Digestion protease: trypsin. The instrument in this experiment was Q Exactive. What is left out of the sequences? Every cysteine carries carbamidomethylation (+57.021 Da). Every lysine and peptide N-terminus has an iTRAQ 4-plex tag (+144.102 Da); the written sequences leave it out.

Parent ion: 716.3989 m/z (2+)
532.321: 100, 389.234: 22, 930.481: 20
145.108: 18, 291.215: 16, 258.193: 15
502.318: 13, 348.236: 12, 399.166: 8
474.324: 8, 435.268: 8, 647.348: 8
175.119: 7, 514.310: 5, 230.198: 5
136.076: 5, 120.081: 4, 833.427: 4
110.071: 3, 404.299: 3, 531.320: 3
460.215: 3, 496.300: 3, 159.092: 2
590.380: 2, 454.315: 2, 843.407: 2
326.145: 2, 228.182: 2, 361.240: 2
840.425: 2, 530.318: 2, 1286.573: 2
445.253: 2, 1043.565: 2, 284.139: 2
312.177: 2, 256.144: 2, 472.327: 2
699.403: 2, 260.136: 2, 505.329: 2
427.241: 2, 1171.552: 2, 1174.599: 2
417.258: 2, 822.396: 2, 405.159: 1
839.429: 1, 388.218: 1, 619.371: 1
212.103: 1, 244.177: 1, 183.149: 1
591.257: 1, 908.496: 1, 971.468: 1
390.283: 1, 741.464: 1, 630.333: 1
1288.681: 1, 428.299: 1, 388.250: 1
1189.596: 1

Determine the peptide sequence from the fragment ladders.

At charge 2+, a precursor m/z of 716.3989 gives a neutral mass of 1430.783 Da.

y series (read from the C-terminus; start 19.018, water plus a proton):
y1 291.215: +272.197 = K(+144.10)
y2 348.236: +57.021 = G
y3 435.268: +87.032 = S
y4 532.321: +97.053 = P
y5 647.348: +115.027 = D
y6 833.427: +186.079 = W
y7 930.481: +97.054 = P
y8 1043.565: +113.084 = L/I
y9 1174.599: +131.034 = M
What remains between the final y ion and the whole peptide (MH+)? 257.19 = L/I with the terminal +144.10

b series, reading in from the N-terminus, initial value a proton (1.007):
b1 258.193: +257.186 = L/I with the terminal +144.10
b2 389.234: +131.041 = M
b3 502.318: +113.084 = L/I

The match is IMLPWDPSGK (calculated mass 1430.784 Da). The ladders do not distinguish L from I.

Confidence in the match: high
Peaks accounted for: 291.215 = y1 | 348.236 = y2 | 435.268 = y3 | 532.321 = y4 | 647.348 = y5 | 833.427 = y6 | 930.481 = y7 | 1043.565 = y8 | 1174.599 = y9 | 258.193 = b1 | 389.234 = b2 | 502.318 = b3 | 417.258 = y3-H2O | 514.310 = y4-H2O | 230.198 = a1 | 361.240 = a2 | 474.324 = a3 | 256.144 = PW-CO internal | 284.139 = PW internal | 399.166 = PWD internal | 159.092 = imm W | 145.108 = tag ion